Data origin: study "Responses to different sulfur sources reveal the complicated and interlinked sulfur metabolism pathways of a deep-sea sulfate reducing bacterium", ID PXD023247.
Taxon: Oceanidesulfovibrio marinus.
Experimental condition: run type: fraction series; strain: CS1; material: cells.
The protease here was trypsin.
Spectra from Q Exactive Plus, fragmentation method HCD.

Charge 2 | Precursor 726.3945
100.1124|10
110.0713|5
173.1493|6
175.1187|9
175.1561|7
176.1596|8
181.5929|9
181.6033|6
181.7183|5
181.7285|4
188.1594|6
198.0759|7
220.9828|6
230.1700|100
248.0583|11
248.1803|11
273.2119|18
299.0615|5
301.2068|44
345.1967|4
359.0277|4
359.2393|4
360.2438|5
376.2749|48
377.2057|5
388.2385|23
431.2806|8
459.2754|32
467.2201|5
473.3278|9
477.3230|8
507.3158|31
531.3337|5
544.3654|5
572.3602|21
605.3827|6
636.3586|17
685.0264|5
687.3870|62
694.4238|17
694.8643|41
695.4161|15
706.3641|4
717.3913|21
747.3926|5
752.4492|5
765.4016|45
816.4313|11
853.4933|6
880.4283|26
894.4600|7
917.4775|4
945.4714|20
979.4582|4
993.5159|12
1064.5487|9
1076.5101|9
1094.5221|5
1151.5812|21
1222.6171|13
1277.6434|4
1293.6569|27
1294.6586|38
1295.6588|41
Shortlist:
#1 [+229.1629]-ASAIN[+0.9840]EEMK[+229.1629], 0.99
PTMs: a TMT 6/10/11-plex tag on the N-terminus, deamidation on N5 and a TMT 6/10/11-plex tag on K9
Molecular formula: C56[13C]8H108N12[15N]2O21S
Explained intensity: 60%
Cleavages seen: 8 of 8
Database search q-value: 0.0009
Neutral mass: 1450.774 Da
Order not shown by the fragments: none
Fragment annotation:
100.1124|10 [?]
110.0713|5 [?]
173.1493|6 [?]
175.1187|9 [?]
175.1561|7 [?]
176.1596|8 [?]
181.5929|9 [?]
181.6033|6 [?]
181.7183|5 [?]
181.7285|4 [?]
188.1594|6 [?]
198.0759|7 [?]
220.9828|6 [?]
230.1700|100 [cleaved tag]
248.0583|11 [?]
248.1803|11 [?]
273.2119|18 [a1]
299.0615|5 [?]
301.2068|44 [b1]
345.1967|4 [?]
359.0277|4 [?]
359.2393|4 [?]
360.2438|5 [a2]
376.2749|48 [y1]
377.2057|5 [?]
388.2385|23 [b2]
431.2806|8 [a3]
459.2754|32 [b3]
467.2201|5 [?]
473.3278|9 [?]
477.3230|8 [?]
507.3158|31 [y2]
531.3337|5 [?]
544.3654|5 [a4]
572.3602|21 [b4]
605.3827|6 [?]
636.3586|17 [y3]
685.0264|5 [?]
687.3870|62 [b5]
694.4238|17 [?]
694.8643|41 [?]
695.4161|15 [?]
706.3641|4 [?]
717.3913|21 [precursor-H2O²⁺]
747.3926|5 [y4-H2O]
752.4492|5 [?]
765.4016|45 [y4]
816.4313|11 [b6]
853.4933|6 [?]
880.4283|26 [y5]
894.4600|7 [?]
917.4775|4 [a7]
945.4714|20 [b7]
979.4582|4 [?]
993.5159|12 [y6]
1064.5487|9 [y7]
1076.5101|9 [b8]
1094.5221|5 [?]
1151.5812|21 [y8]
1222.6171|13 [?]
1277.6434|4 [?]
1293.6569|27 [?]
1294.6586|38 [?]
1295.6588|41 [?]